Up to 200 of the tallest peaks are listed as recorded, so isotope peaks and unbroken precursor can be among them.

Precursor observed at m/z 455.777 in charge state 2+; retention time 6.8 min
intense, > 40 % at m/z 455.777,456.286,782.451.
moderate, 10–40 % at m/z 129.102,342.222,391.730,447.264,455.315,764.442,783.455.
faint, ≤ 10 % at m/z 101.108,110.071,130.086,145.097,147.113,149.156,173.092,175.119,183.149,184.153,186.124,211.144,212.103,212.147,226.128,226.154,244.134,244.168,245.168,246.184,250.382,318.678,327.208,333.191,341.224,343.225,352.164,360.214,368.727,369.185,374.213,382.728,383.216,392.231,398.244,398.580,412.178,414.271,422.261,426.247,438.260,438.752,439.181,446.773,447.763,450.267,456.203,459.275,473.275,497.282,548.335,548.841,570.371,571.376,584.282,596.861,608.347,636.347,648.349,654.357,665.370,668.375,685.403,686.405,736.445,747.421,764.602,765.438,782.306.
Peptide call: KPDRPAVK
Estimated confidence: confident, 99%
Share of listed intensity explained: 68% | Bond coverage: 6 of 7 | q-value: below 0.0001 | From protein: Polysaccharide deacetylase (Amuc_1500, B2UL49) | Taxon: Akkermansia muciniphila | Neutral mass: 909.539 Da | Order taken from the database: P5-A6
Explained peaks:
| m/z | ion |
|---|---|
| 101.11 | a1 |
| 129.10 | y1-H2O |
| 130.09 | y1-NH3 |
| 147.11 | y1 |
| 226.15 | b2 |
| 246.18 | y2 |
| 333.19 | b6++ |
| 374.21 | b7-NH3++ |
| 382.73 | b7++ |
| 383.22 | y7-NH3++ |
| 391.73 | y7++ |
| 392.23 | y7++ iso1 |
| 414.27 | y4 |
| 446.77 | p-H2O++ |
| 447.26 | p-NH3++ |
| 447.76 | p-NH3++ iso1 |
| 455.78 | p++ |
| 497.28 | b4 |
| 570.37 | y5 |
| 571.38 | y5 iso1 |
| 636.35 | internal PDRPAV |
| 648.35 | b6-NH3 |
| 665.37 | b6 |
| 668.38 | y6-NH3 |
| 685.40 | y6 |
| 686.41 | y6 iso1 |
| 736.45 | a7 |
| 747.42 | b7-NH3 |
| 764.44 | b7 |
| 765.44 | b7 iso1 |
| 782.45 | y7 |
| 783.46 | y7 iso1 |

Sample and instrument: organism=Akkermansia muciniphila ATCC BAA-835. The protein sample was treated with trypsin for digestion. Tandem mass spectra were obtained on Orbitrap Exploris 480 by means of HCD fragmentation.